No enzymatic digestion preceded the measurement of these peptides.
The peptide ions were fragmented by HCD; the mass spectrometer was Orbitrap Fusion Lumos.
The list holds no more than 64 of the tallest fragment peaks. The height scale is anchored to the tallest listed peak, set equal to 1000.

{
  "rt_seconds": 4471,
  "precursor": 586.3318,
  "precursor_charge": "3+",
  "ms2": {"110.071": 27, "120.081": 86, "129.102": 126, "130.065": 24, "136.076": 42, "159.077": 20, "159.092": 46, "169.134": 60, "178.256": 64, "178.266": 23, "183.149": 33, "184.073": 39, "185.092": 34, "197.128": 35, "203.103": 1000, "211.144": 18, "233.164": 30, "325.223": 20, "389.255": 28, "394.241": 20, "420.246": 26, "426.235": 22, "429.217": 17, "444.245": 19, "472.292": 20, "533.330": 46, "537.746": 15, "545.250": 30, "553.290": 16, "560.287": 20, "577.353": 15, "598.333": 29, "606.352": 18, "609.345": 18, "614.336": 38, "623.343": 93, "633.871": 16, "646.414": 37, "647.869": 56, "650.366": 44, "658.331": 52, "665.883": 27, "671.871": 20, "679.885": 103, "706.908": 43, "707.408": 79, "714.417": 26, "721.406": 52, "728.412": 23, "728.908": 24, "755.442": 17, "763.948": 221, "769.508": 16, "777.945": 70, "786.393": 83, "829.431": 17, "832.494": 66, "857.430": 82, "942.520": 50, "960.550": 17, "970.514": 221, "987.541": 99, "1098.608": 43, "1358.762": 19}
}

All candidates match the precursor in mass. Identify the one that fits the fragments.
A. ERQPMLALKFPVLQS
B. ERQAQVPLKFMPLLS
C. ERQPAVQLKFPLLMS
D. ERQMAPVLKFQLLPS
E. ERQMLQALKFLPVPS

Answer: E, ERQMLQALKFLPVPS. Per candidate, the matched b and y ions number 0 for A, 0 for B, 1 for C, 5 for D and 14 for E.

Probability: 99%
Peak annotations: imm. F 120.081, internal-PV-CO 169.134, internal-LP-CO 183.149, y2-H2O 185.092, internal-PV 197.128, y2 203.103, internal-LP 211.144, internal-LKF 389.255, y7^2 394.241, b7^2 429.217, b4 545.250, b10-H2O^2 614.336, b10^2 623.343, b5 658.331, b11^2 679.885, b12^2 728.412, b12^2 13C 728.908, b13^2 777.945, b6 786.393, a7 829.431, b7 857.430, a8 942.520, b8 970.514, b9 1098.608, b11 1358.762
Looks chimeric with: TGATLINEQWLLTTAK [z=3] - b2 159.077, y4 420.246, b5 444.245, y5 533.330, y6 646.414, y7 832.494, y8 960.550